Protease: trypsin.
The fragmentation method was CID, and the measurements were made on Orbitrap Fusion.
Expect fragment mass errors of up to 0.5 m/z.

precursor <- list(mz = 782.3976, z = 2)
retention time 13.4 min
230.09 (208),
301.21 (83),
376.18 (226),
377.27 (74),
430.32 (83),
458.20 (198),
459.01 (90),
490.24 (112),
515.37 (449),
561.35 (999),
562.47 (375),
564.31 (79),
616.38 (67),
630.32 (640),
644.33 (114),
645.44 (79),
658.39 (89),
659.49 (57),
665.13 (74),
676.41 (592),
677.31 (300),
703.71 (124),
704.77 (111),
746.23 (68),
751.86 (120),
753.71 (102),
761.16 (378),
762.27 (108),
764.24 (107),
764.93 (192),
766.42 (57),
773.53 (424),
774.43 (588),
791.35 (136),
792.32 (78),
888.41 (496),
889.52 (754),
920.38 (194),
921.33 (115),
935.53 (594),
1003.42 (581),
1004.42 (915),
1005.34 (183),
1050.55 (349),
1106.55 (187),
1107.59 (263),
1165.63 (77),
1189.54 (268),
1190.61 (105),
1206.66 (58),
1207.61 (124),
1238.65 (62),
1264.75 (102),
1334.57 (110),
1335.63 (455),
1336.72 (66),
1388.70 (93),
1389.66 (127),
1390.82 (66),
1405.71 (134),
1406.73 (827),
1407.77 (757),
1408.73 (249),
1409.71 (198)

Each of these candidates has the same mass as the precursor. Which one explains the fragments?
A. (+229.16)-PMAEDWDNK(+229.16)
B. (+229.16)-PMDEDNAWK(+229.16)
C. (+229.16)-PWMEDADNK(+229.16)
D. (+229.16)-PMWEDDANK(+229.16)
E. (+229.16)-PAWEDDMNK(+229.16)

Chosen: D ((+229.16)-PMWEDDANK(+229.16)). For the b and y ions, the match counts are 7 for A, 4 for B, 8 for C, 12 for D and 2 for E.

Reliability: near certain, 99%
Marked peaks: 376.18 is y1, 377.27 is y1 isotope, 430.32 is a2, 458.20 is b2, 490.24 is y2, 561.35 is y3, 562.47 is y3 isotope, 616.38 is a3, 644.33 is b3, 658.39 is y4-H2O, 676.41 is y4, 677.31 is y4 isotope, 773.53 is precursor-H2O^2+, 791.35 is y5, 792.32 is y5 isotope, 888.41 is b5, 920.38 is y6, 921.33 is y6 isotope, 1003.42 is b6, 1106.55 is y7